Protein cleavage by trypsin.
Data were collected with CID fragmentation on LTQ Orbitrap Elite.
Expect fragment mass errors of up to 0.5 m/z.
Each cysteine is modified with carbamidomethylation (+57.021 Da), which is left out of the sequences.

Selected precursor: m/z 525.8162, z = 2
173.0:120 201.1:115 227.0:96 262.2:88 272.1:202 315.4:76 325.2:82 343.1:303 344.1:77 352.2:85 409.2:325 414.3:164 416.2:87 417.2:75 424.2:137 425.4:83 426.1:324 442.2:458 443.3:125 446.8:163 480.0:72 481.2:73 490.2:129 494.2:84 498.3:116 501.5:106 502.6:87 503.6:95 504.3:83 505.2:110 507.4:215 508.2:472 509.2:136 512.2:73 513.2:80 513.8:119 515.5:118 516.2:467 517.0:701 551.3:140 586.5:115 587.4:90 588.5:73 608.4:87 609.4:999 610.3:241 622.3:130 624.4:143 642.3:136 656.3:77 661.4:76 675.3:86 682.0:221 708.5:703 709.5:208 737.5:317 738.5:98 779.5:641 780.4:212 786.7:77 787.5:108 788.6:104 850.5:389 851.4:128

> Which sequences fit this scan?
TGLAVTVGQAK[Label:13C(6)]
Reliability: 99%
Other candidates: nothing close

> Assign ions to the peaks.
| m/z | ion |
|---|---|
| 272.1 | b3 |
| 325.2 | b4-H2O |
| 343.1 | b4 |
| 352.2 | y3 |
| 409.2 | y4 |
| 424.2 | b5-H2O |
| 442.2 | b5 |
| 443.3 | b5 13C |
| 446.8 | y9^2 |
| 508.2 | y5 |
| 509.2 | y5 13C |
| 517.0 | p-H2O^2 |
| 609.4 | y6 |
| 610.3 | y6 13C |
| 624.4 | b7-H2O |
| 642.3 | b7 |
| 708.5 | y7 |
| 709.5 | y7 13C |
| 779.5 | y8 |
| 780.4 | y8 13C |

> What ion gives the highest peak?
m/z 609.4, ion y6, the last 6 residues (TVGQAK), charge 1+.

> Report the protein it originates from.
Treacle protein (TCOF1, Q13428), residues 706 to 716.